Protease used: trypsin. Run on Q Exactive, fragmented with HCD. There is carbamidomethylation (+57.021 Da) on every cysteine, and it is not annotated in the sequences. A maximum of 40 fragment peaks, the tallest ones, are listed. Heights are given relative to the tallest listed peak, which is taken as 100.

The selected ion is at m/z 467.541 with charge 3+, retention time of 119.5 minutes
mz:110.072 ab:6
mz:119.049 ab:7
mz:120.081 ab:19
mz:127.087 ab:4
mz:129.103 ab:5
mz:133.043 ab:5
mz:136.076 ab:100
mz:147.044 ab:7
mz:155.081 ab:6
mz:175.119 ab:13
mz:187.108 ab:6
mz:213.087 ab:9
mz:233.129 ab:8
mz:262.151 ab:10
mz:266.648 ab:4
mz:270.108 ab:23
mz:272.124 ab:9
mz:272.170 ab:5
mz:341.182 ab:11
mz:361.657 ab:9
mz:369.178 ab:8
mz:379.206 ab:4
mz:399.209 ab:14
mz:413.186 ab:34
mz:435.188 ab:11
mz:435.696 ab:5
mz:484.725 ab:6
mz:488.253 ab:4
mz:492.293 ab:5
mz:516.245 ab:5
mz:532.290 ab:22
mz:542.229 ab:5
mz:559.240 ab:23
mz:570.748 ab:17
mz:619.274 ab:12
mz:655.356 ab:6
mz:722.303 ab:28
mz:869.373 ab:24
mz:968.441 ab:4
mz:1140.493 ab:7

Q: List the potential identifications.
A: YPGDVFYCHSR
Posterior probability: 99%
Other possibilities: none close

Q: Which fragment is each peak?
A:
110.072: imm H
120.081: imm F
127.087: int. PG-CO
133.043: imm C(cam)
136.076: imm Y
155.081: int. PG
175.119: y1
233.129: a2
262.151: y2
270.108: int. PGD
272.124: int. GDV
361.657: y5 2+
369.178: int. PGDV
399.209: y3
413.186: y10 3+
435.188: y6 2+
484.725: y7 2+
516.245: int. PGDVF
559.240: y4
570.748: y9 2+
619.274: y10 2+
722.303: y5
869.373: y6
968.441: y7
1140.493: y9